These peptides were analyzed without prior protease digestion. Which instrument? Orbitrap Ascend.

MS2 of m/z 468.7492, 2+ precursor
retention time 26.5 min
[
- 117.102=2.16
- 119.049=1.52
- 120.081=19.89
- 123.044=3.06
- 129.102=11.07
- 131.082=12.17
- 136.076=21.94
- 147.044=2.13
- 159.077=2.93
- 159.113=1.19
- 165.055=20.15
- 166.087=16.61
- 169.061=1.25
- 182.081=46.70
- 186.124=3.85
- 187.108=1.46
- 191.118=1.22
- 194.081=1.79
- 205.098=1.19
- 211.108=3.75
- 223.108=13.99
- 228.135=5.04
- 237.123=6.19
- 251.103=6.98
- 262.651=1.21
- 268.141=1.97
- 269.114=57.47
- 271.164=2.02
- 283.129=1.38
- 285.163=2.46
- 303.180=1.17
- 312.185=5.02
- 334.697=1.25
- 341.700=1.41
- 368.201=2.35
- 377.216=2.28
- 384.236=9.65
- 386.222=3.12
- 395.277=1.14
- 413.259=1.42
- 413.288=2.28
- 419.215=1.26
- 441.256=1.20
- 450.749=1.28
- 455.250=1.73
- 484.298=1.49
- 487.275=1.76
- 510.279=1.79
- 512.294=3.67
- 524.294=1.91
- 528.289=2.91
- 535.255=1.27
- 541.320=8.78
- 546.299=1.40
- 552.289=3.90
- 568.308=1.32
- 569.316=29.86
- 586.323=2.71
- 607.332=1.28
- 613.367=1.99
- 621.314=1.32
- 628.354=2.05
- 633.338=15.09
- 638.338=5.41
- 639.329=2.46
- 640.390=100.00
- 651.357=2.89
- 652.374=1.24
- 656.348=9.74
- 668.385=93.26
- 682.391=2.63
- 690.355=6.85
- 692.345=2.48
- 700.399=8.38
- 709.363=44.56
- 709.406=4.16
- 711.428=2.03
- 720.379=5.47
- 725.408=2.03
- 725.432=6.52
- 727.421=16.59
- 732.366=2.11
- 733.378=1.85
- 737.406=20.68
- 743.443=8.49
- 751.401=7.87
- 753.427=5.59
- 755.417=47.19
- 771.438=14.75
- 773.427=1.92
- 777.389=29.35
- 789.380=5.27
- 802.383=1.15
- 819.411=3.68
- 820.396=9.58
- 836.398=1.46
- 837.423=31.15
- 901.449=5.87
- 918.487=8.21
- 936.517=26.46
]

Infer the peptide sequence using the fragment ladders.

Neutral precursor mass: 935.484 Da, from m/z 468.7492 at charge 2+.

From the C-terminus, the y series, with water plus one proton (19.018) as its origin:
y1 182.081: +163.063 = Y
y2 269.114: +87.033 = S
y? 709.363: +440.249 = residues left unassigned
y? 837.423: +128.060 = Q
Difference between MH+ and the last y ion: 99.07 = V

From a start of one proton (1.007), the b ions read from the N-terminal end:
b2 228.135: +227.128 = a gap (could be A + R, or L/I + N, or Q + V, in either order)
b3 384.236: +156.101 = R
b4 512.294: +128.058 = Q
b5 569.316: +57.022 = G
b6 668.385: +99.069 = V
b7 755.417: +87.032 = S
MH+ - H2O - last b ion: 163.06 = Y

The peptide in the match is VQRQGVSY, at 935.482 Da by calculation.

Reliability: 99%
Identified fragments: 182.081: y1, 269.114: y2, 709.363: y6, 837.423: y7, 419.215: y7^2+, 228.135: b2, 384.236: b3, 512.294: b4, 569.316: b5, 285.163: b5^2+, 668.385: b6, 334.697: b6^2+, 755.417: b7, 251.103: y2-H2O, 535.255: y5-H2O, 819.411: y7-H2O, 820.396: y7-NH3, 211.108: b2-NH3, 552.289: b5-NH3, 651.357: b6-NH3, 737.406: b7-H2O, 484.298: a4, 541.320: a5, 640.390: a6, 727.421: a7, 159.113: int(VS-CO), 187.108: int(VS), 441.256: int(RQGV), 136.076: imm. Y